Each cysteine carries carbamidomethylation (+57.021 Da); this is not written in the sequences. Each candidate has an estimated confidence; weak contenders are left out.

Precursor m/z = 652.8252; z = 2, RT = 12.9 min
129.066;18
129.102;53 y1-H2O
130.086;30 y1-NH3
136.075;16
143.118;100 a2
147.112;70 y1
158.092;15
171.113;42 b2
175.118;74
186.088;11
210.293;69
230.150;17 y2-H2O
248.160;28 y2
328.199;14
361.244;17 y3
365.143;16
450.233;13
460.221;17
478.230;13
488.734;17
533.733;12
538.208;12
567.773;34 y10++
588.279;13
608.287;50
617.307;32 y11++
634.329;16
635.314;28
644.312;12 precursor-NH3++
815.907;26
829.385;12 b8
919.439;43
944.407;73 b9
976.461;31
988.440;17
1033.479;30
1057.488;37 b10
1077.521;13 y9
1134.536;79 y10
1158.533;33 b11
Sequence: AVGSNDREDLTK
Estimated confidence: 98%
Mods: none | Elemental formula: C52H89N17O22 | Mass error: -0.7 ppm | Intensity explained: 54% | Bond coverage: 7 of 11 | Stretches of unproven order: S4-E8

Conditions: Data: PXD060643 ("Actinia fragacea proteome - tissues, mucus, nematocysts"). Material from Actinia fragacea was analysed. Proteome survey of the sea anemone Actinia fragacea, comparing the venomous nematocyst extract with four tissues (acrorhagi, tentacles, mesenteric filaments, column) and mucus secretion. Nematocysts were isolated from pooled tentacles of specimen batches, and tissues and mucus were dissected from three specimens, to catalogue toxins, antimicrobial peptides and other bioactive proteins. Sample conditions: material: nematocysts; extract: SDT buffer protein extract, trypsin digest. The protease used was trypsin. Spectra were acquired on Q Exactive HF.